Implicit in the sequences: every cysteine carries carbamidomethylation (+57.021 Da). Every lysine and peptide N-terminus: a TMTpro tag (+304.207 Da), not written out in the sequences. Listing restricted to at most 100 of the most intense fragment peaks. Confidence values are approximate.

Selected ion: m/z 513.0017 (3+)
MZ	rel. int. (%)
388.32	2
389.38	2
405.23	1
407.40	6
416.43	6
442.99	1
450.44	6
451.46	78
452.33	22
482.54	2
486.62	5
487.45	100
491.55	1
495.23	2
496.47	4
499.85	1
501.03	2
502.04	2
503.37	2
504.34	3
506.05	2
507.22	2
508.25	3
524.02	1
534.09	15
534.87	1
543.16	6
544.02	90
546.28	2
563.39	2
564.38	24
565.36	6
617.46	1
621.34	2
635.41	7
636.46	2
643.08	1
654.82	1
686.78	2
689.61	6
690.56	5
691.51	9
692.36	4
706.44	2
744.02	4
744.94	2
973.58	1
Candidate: GLALTAAAIK
Confidence in the match: confident
Mods: only the fixed ones; Formula: C58[13C]14H127N13[15N]4O18; Monoisotopic mass: 1535.9896 Da; Share of listed intensity explained: 77%; Cleavages seen: 5 of 9; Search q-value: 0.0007; Taxon: Homo sapiens; Neutral mass: 1535.983 Da; Order not shown by the fragments: G1-A3, L4-A6
Assignments: 451.46 [y1+], 564.38 [y2+], 635.41 [y3+], 496.47 [y7++], 416.43 [b6++], 487.45 [b8++], 544.02 [b9++], 407.40 [b6-H2O++], 507.22 [precursor-H2O+++], 452.33 [y1+ isotope], 565.36 [y2+ isotope], 636.46 [y3+ isotope]

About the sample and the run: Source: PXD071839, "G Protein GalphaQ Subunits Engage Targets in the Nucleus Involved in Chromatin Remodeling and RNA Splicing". Material from Homo sapiens was analysed. Experimental condition: strain: HEK293A; material: cells; extract: streptavidin pulldown of biotinylated proteins; multiplexed conditions: Galphaq(Q209L)-TurboID, Galphaq(wild type)-TurboID, TurboID-CaaX control. Proteins were proteolysed with trypsin. Instrument and fragmentation method: Orbitrap Fusion, CID. The fragment scans are low resolution (about ±0.5 m/z).